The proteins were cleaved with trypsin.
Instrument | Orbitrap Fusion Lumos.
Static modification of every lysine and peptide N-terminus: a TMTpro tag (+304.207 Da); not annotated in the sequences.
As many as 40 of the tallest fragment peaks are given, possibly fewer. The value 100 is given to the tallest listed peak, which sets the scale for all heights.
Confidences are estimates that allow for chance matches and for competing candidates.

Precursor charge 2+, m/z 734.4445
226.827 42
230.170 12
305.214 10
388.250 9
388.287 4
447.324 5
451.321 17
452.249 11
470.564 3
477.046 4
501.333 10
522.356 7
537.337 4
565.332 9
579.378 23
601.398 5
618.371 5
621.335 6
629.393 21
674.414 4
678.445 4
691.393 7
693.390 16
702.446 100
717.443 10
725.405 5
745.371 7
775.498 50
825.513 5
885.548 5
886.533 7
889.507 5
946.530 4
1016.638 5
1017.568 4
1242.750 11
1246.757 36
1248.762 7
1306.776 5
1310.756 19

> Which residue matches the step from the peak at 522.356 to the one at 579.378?
The spacing comes out at 57.022. That corresponds to glycine (G), residue mass 57.021.

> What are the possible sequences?
  M[Oxidation]IQPVGAK - 99%

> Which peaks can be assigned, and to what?
m/z 702.446: precursor-CH4SO++
m/z 775.498: y5
m/z 579.378: y3
m/z 629.393: b3-CH4SO
m/z 451.321: y1
m/z 693.390: b3
m/z 452.249: b1
m/z 501.333: b2-CH4SO
m/z 305.214: tag ion
m/z 388.250: y5++
m/z 565.332: b2
m/z 522.356: y2
m/z 886.533: y6-NH3
m/z 825.513: b5-CH4SO
m/z 1016.638: y7
m/z 889.507: b5
m/z 678.445: y4
m/z 946.530: b6
m/z 1017.568: b7
m/z 537.337: a2